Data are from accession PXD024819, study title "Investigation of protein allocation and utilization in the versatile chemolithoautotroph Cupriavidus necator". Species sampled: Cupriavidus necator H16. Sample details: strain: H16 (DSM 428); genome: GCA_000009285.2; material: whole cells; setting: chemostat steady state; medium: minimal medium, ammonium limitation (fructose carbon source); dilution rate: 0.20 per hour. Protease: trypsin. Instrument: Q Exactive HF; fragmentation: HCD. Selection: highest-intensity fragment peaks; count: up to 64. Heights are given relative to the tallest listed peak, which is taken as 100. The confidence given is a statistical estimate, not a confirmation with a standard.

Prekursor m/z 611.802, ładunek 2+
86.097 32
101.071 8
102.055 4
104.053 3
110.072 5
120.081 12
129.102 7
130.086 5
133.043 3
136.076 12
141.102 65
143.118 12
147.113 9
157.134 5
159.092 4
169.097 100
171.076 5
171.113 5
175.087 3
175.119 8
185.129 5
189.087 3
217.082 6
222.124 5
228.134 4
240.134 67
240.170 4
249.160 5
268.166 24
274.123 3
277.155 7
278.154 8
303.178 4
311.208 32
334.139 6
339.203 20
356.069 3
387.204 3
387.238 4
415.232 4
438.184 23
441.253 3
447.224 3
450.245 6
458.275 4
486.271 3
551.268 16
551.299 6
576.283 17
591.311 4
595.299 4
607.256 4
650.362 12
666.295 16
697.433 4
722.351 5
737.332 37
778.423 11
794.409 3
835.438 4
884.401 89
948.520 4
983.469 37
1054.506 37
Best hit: APAVFADLC(+57.02)MK
Match confidence: 99%
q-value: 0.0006 | Protein: Type IV pilus twitching motility protein PilT (pilT, Q0K742) | Location: 111-121 | Taxon: Cupriavidus necator | Precursor neutral mass: 1221.589 Da | Stretches of unproven order: none
What each peak is: {"y1": 147.113, "y2": 278.154, "y3": 438.184, "y4": 551.268, "y5": 666.295, "y6": 737.332, "y7": 884.401, "y8": 983.469, "y9": 1054.506, "y10 2+": 576.283, "b2": 169.097, "b3": 240.134, "b4": 339.203, "b5": 486.271, "y1-H2O": 129.102, "y1-NH3": 130.086, "b3-H2O": 222.124, "a2": 141.102, "a4": 311.208, "a5": 458.275, "internal-AV-CO": 143.118, "internal-AV": 171.113, "internal-PAV": 268.166, "internal-LC(+57.02)": 274.123, "internal-FAD": 334.139, "internal-PAVF": 415.232, "internal-FADL": 447.224, "L/I immonium": 86.097, "M immonium": 104.053, "F immonium": 120.081, "C(cam) immonium": 133.043}